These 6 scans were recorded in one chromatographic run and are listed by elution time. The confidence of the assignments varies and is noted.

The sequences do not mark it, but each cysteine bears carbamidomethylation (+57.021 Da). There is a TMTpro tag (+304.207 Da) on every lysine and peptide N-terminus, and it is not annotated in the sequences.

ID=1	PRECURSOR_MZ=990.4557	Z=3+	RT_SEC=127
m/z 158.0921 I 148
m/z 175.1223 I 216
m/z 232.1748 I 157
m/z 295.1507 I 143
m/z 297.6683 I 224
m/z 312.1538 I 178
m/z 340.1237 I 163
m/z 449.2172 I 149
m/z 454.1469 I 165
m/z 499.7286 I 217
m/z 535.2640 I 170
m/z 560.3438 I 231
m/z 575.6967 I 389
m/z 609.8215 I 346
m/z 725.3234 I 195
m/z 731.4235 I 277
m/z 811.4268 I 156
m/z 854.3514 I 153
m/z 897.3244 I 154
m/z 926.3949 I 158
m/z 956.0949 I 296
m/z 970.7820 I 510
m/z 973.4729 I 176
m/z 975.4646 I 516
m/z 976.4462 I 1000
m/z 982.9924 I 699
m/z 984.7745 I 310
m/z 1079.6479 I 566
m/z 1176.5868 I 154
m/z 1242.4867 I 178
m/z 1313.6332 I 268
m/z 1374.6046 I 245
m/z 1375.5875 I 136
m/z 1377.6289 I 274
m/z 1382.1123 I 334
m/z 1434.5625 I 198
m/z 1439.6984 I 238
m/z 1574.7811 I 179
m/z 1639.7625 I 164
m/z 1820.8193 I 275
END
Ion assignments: 175.12 y1 | 725.32 y5 | 854.35 y6 | 1434.56 y12 | 560.34 b3 | 811.43 b12^2 | 158.09 y1-17 | 449.22 y3-18
Best match: APSRPYQ(+0.98)DTRGSYGSDAEEEEYR picked at isotope +1
Reliability: 50%
Alternatives: nothing close

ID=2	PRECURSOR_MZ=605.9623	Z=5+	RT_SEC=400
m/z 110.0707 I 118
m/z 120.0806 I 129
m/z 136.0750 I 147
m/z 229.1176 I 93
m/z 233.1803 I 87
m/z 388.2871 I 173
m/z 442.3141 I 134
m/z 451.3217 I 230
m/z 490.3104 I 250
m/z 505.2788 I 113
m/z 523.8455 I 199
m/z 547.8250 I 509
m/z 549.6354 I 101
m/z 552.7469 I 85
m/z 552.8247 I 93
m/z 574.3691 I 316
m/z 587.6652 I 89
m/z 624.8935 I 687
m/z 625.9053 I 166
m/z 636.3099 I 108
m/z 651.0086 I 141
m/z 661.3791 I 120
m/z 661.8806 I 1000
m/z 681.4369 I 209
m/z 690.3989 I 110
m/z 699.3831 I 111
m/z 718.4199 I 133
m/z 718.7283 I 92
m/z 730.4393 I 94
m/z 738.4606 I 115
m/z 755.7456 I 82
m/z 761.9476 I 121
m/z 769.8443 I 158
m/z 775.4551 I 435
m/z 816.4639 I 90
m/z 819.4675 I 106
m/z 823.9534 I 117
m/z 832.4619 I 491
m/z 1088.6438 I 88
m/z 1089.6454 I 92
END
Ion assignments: 451.32 y1 | 442.31 y2^2 | 523.85 y3^2 | 574.37 y4^2 | 624.89 y5^2 | 681.44 y6^2 | 738.46 y7^2 | 490.31 b3^2 | 547.83 b4^2 | 661.88 b6^2 | 718.42 b7^2 | 775.46 b8^2 | 832.46 b9^2 | 823.95 b9-17^2 | 229.12 DL internal | 136.08 immonium Y
Best match: NKQDLDINNITTYKK picked at isotope +1
Reliability: 99%
Alternatives: nothing close

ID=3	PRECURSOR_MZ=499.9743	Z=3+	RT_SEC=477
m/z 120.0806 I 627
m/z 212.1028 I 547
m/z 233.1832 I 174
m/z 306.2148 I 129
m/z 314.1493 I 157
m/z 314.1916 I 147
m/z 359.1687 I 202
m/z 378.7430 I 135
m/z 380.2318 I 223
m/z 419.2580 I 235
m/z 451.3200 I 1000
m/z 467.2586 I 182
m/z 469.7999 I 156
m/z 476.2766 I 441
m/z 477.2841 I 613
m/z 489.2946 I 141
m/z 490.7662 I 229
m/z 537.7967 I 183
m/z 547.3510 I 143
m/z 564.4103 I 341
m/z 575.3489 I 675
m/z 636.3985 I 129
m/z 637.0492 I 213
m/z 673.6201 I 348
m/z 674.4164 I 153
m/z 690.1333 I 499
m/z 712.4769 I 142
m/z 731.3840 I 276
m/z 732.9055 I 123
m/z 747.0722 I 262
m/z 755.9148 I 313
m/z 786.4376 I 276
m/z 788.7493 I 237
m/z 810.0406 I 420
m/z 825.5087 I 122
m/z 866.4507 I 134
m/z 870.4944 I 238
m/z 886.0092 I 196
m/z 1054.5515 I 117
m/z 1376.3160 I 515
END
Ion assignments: 451.32 y1 | 564.41 y2 | 825.51 y4 | 419.26 b1 | 476.28 b2 | 575.35 b3 | 786.44 b5 | 547.35 a3 | 359.17 PNF internal | 120.08 immonium F
Best match: NGVPNFLK picked at isotope +1
Reliability: 99%
Alternatives: nothing close

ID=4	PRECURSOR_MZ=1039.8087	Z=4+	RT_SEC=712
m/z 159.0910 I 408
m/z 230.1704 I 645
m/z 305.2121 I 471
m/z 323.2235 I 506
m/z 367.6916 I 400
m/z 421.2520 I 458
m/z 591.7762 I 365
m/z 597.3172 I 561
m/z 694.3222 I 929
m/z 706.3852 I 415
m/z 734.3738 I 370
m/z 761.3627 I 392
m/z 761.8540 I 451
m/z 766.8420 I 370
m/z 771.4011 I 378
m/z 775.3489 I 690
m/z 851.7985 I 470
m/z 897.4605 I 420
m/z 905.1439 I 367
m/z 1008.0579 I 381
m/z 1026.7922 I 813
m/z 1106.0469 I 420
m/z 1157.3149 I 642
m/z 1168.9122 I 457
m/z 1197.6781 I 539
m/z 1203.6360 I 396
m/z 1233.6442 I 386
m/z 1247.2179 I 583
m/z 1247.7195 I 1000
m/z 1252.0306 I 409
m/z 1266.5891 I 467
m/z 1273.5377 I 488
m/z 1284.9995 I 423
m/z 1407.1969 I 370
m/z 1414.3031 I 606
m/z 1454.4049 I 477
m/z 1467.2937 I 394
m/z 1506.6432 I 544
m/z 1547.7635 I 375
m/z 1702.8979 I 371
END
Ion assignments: 1197.68 y12^2 | 1247.22 y13^2 | 597.32 b2 | 734.37 b3 | 367.69 b3^2 | 591.78 b7^2 | 775.35 b10^2 | 1702.90 y21-17^2 | 766.84 b10-17^2 | 706.39 a3 | 159.09 immonium W | 305.21 cleaved tag | 1247.72 y13^2 isotope
Best match: EYHYGNNFGYIVAFKPFDGEEWKK picked at isotope +1
Reliability: 90%
Alternatives: nothing close

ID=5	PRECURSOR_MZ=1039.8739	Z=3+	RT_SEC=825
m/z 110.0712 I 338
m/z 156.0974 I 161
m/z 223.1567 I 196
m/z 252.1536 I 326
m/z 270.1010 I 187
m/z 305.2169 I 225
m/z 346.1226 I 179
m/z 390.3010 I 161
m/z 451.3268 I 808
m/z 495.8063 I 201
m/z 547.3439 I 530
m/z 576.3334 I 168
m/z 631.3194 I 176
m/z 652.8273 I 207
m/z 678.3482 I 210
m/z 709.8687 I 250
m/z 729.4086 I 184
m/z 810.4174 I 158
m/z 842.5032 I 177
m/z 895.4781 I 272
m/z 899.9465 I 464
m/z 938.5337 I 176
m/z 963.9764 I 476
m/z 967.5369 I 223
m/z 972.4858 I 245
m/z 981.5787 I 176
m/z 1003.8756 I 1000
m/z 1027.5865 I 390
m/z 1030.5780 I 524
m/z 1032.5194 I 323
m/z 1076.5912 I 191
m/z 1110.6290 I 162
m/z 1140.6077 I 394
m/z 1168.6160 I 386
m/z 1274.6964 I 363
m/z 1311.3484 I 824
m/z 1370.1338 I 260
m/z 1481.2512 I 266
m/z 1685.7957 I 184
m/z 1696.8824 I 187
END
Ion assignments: 451.33 y1 | 729.41 y3 | 842.50 y4 | 1274.70 y8 | 547.34 b2 | 895.48 b5 | 1168.62 b7 | 709.87 b9^2 | 972.49 b13^2 | 963.98 b13-17^2 | 390.30 a1 | 1140.61 a7 | 110.07 immonium H | 305.22 cleaved tag
Best match: IEAYNICHLNYFTFSPIYDK picked at isotope +1
Reliability: 90%
Alternatives: nothing close

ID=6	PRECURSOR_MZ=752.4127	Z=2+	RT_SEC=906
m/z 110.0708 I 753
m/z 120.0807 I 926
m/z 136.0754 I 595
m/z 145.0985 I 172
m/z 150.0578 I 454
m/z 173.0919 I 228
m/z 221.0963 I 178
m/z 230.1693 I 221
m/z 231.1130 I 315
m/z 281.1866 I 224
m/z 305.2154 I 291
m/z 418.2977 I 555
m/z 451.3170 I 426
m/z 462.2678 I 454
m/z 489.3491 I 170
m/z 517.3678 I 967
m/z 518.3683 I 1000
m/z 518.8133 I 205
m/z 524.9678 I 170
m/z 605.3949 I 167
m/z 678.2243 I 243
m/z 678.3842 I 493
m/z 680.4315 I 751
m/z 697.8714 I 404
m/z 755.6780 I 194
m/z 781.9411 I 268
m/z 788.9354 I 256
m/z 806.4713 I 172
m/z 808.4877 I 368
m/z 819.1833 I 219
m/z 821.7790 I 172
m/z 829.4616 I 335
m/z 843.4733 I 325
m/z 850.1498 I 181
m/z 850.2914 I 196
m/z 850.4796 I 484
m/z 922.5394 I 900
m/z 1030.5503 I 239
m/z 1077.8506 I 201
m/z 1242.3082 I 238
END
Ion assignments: 150.06 y1 | 221.10 y2 | 418.30 b1 | 517.37 b2 | 680.43 b3 | 808.49 b4 | 922.54 b5 | 120.08 immonium F | 136.08 immonium Y | 305.22 cleaved tag
Best match: LVYQNIFTAM
Reliability: 99%
Alternatives: nothing close

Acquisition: Organism of origin: Homo sapiens. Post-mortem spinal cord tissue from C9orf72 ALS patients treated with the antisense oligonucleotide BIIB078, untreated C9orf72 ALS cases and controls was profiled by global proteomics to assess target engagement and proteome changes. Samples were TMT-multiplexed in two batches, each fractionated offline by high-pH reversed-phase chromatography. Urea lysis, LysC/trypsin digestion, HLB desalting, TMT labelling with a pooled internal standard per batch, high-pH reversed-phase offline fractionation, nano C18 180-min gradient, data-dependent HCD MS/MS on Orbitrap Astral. Sample conditions: run type: fraction series; material: spinal cord tissue; extract: high-pH reversed-phase peptide fraction; fraction: 24. The enzyme used for digestion was trypsin. Which instrument and fragmentation? Orbitrap Astral and HCD.